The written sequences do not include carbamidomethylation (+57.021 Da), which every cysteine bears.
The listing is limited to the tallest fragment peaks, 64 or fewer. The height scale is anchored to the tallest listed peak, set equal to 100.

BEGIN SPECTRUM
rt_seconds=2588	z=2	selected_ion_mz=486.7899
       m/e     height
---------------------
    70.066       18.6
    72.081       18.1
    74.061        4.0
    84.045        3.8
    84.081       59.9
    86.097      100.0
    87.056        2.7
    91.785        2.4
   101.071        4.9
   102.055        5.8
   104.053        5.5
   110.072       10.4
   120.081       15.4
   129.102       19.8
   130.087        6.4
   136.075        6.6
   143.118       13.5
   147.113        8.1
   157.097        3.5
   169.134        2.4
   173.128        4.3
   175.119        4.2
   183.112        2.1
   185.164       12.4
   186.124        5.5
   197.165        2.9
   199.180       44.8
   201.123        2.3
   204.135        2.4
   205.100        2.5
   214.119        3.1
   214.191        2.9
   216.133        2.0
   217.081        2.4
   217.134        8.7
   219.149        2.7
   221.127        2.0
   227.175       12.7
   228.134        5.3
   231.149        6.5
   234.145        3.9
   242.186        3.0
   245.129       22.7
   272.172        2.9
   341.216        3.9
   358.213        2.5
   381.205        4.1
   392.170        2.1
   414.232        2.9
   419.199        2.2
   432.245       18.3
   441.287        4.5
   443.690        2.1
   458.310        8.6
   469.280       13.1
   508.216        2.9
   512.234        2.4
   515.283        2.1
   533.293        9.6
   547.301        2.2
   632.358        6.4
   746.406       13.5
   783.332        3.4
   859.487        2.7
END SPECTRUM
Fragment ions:
147.113 y1 +K
234.145 y2 +S
432.245 y4 +PT
533.293 y5 +T
632.358 y6 +V
746.406 y7 +N
859.487 y8 +L
227.175 b2 +LL
341.216 b3 +N
129.102 y1-18
130.087 y1-17
216.133 y2-18
414.232 y4-18
515.283 y5-18
199.180 a2
173.128 int VT-28
183.112 int VT-18
186.124 int NV-28
201.123 int VT
214.119 int NV
228.134 int LN
70.066 imm(P)
72.081 imm(V)
74.061 imm(T)
84.081 imm(K-17)
86.097 imm(L/I)
87.056 imm(N)
Best candidate: LLNVTPTSK
Posterior probability: 99%
Modified residues: none
Elemental formula: C43H77N11O14
Calculated mass: 971.5651 Da
Error: +0.1 ppm
Source protein: Cone cGMP-specific 3',5'-cyclic phosphodiesterase subunit alpha' (Pde6c, Q91ZQ1)
Order not shown by the fragments: P6-T7

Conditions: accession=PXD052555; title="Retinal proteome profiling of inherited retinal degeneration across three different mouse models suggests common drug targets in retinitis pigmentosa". The specimen is from Mus musculus. Retinal proteomes of inherited retinal degeneration mouse models were compared with age- and sex-matched wild-type mice to find shared disease pathways and possible drug targets in retinitis pigmentosa. This set holds the rd10 cohort reared in darkness to postnatal day 28, then moved to cyclic light and sampled at postnatal day 38, with 6 rd10 and 6 wild-type retinas analysed by data-dependent acquisition. Sample conditions: material: retina; genotype: wild type; health: healthy; time: postnatal day 38; setting: dark rearing to postnatal day 28, then cyclic light rearing for 9 days; sex: female. Digestion protease: trypsin. Acquired on Q Exactive with HCD.